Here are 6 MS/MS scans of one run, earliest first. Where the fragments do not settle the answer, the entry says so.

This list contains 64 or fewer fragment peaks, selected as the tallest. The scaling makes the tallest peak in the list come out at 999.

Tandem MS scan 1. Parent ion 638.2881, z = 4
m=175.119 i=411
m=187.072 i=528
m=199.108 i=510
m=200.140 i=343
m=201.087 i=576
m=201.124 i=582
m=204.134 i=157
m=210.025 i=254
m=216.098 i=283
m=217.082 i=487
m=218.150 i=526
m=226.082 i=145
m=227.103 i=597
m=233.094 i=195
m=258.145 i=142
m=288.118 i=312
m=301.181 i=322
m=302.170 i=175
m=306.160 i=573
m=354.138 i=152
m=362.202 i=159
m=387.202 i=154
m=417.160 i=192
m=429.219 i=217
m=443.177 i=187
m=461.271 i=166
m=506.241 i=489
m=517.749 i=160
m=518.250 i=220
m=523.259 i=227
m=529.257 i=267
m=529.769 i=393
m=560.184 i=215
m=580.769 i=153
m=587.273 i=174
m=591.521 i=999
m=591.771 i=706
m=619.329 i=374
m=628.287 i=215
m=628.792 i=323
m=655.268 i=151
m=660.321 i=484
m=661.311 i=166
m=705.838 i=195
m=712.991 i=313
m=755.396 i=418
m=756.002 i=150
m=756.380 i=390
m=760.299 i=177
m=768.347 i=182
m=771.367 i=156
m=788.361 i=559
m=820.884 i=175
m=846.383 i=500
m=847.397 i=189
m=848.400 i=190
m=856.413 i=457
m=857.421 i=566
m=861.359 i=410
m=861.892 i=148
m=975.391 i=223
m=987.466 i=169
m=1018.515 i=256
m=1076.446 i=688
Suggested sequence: GEPESEAKGEMETEAKGEPESEAK isolated at M+1 (confidence 90%)
Matched intensity: 33%
Fragment annotation:
187.072 → b2
200.140 → y2-H2O
201.124 → y2-NH3
218.150 → y2
288.118 → internal-SEA
417.160 → internal-ESEA
443.177 → internal-EPES
523.259 → y10++
591.521 → y22++++
591.771 → y22++++ iso1
660.321 → y6
712.991 → y20+++
756.002 → y21+++
768.347 → y14++
788.361 → y22+++
846.383 → y8

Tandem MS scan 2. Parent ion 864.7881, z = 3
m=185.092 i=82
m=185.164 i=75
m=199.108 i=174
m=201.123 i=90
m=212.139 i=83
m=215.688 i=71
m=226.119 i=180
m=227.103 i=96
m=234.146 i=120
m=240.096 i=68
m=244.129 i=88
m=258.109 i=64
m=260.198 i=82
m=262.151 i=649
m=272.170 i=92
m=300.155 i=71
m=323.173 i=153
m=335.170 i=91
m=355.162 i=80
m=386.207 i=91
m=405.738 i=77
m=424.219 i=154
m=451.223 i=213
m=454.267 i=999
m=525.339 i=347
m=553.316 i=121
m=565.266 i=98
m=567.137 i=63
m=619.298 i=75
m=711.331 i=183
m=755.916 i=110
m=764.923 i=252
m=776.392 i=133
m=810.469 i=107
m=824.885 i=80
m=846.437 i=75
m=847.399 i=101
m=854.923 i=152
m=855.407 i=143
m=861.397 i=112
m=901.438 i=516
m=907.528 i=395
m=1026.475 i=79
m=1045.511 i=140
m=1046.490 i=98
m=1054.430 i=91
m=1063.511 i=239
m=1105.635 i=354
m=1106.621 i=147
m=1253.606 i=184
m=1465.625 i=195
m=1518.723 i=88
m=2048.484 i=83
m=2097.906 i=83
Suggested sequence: LGEQGPEPGPTPPQTPTPPSTPPLAK isolated at M+1 (confidence 90%)
Matched intensity: 54%
Fragment annotation:
185.092 → internal-PS
199.108 → internal-PT
201.123 → y2-NH3
226.119 → internal-PQ
227.103 → internal-PE
240.096 → internal-EQ-H2O
258.109 → internal-EQ
300.155 → b3
323.173 → internal-PPQ
405.738 → y8++
424.219 → internal-TPPQ
454.267 → y9++
525.339 → y5
553.316 → y11++
565.266 → b6-NH3
711.331 → b7
755.916 → y15-H2O++
764.923 → y15++
810.469 → y8
847.399 → b9-H2O
907.528 → y9
1045.511 → b11-H2O
1046.490 → b11-NH3
1063.511 → b11
1105.635 → y11

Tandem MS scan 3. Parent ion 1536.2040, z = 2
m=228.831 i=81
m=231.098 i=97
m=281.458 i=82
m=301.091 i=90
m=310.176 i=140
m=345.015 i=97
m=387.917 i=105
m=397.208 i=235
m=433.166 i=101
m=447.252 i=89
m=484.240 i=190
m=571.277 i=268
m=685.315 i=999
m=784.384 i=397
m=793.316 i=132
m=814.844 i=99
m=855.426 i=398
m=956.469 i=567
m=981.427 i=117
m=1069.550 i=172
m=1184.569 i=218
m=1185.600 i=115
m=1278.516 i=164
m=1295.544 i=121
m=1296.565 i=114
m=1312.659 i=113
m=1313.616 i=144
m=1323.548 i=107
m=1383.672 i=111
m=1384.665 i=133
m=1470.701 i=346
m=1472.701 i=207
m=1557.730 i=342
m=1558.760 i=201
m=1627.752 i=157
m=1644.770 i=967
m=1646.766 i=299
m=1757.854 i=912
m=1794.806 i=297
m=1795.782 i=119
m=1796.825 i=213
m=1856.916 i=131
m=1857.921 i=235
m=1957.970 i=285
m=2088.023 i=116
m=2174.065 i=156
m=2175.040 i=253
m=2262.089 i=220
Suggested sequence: TEFSGSNSSSETVLSSSAQDITAVNSSSYK isolated at M+1 (confidence 95%)
Matched intensity: 67%
Fragment annotation:
231.098 → b2
310.176 → y2
397.208 → y3
484.240 → y4
571.277 → y5
685.315 → y6
784.384 → y7
855.426 → y8
956.469 → y9
1069.550 → y10
1184.569 → y11
1295.544 → b13-H2O
1383.672 → y13
1384.665 → y13 iso1
1470.701 → y14
1557.730 → y15
1627.752 → y16-NH3
1644.770 → y16
1757.854 → y17
1856.916 → y18
1857.921 → y18 iso1
1957.970 → y19
2174.065 → y21

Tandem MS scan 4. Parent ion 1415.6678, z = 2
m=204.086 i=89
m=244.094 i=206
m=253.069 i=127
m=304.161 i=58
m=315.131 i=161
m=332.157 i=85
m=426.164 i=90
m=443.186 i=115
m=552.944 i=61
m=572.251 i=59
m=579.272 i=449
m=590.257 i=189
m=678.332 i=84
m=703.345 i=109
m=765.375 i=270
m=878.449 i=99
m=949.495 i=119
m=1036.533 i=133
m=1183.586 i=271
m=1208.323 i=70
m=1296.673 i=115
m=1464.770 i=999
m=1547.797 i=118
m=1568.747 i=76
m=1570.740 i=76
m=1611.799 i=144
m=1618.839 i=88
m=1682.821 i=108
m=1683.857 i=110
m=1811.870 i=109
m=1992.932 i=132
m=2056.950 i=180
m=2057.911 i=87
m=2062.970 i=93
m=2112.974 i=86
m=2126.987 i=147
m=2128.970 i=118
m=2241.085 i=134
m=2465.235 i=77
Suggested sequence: DQAQFLADEEAM[Oxidation]PALFSALSVSSTER isolated at M+1 (confidence 99%)
Matched intensity: 73%
Fragment annotation:
244.094 → b2
304.161 → y2
315.131 → b3
426.164 → b4-NH3
443.186 → b4
572.251 → b5-H2O
579.272 → y5
590.257 → b5
678.332 → y6
703.345 → b6
765.375 → y7
878.449 → y8
949.495 → y9
1036.533 → y10
1183.586 → y11
1296.673 → y12
1464.770 → y14
1547.797 → y15-CH4SO
1611.799 → y15
1618.839 → y16-CH4SO
1682.821 → y16
1811.870 → y17
2126.987 → y20

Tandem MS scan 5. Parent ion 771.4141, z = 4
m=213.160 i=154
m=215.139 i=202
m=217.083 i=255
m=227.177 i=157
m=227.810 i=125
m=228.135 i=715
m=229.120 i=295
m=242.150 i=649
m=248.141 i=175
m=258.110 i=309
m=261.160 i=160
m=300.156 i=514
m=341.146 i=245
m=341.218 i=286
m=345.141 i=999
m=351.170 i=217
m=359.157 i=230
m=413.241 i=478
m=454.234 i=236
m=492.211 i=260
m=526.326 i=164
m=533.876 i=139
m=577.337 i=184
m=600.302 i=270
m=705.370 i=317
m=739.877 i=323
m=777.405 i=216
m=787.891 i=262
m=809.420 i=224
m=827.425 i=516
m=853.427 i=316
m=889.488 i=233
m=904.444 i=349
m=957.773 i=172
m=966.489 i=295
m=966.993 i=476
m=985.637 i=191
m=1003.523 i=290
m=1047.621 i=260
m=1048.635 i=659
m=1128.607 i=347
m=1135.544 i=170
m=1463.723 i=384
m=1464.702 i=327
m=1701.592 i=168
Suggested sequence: AGETIQVQPLLGAVLQAQEMDLALSDKDK isolated at M+1 (confidence 75%); AGETIQVQPLLGAVLQAQ[Deamidated]EMDLALSDKDK (confidence 10%); AGETIQVQPLLGAVLQ[Deamidated]AQEMDLALSDKDK (confidence 5%)
The 1 Da shift has two readings: isotope or deamidation.
Fragment annotation (best match):
228.135 → internal-GAV
242.150 → internal-LGA
258.110 → b3
300.156 → internal-DLA
341.146 → b4-H2O
341.218 → internal-IQV
359.157 → b4
413.241 → internal-DLAL
454.234 → b5-H2O
600.302 → b6
705.370 → y6
809.420 → b8-H2O
827.425 → b8
889.488 → y8
966.489 → y18++
966.993 → y18++ iso1
1463.723 → y13

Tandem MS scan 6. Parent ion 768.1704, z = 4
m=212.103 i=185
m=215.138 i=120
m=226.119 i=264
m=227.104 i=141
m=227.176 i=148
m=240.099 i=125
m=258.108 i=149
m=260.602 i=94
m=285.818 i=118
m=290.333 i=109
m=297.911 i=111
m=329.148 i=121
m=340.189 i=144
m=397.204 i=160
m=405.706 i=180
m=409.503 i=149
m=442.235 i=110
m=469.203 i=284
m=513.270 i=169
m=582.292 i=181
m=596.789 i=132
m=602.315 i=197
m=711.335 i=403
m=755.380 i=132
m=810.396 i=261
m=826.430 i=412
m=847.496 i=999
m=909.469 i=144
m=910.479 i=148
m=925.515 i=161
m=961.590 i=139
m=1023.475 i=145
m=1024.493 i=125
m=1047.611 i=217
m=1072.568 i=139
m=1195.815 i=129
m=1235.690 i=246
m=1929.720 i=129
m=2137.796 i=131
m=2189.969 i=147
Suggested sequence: LAQEALEAVPQNEIEVVSTSLPELYVVK isolated at M+1 (confidence 90%)
Matched intensity: 52%
Fragment annotation:
329.148 → internal-AQE
340.189 → internal-LPE
442.235 → b4
469.203 → internal-PQNE
513.270 → b5
582.292 → internal-PQNEI
602.315 → internal-PELYV
711.335 → internal-PQNEIE
755.380 → b7
826.430 → b8
847.496 → y7
925.515 → b9
1047.611 → y9
1072.568 → y19++
1235.690 → y11

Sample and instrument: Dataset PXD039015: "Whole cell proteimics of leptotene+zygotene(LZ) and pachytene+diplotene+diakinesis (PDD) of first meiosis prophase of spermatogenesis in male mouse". The analysed material came from Mus musculus. Enzyme: trypsin. Which instrument and fragmentation? Q Exactive Plus and HCD.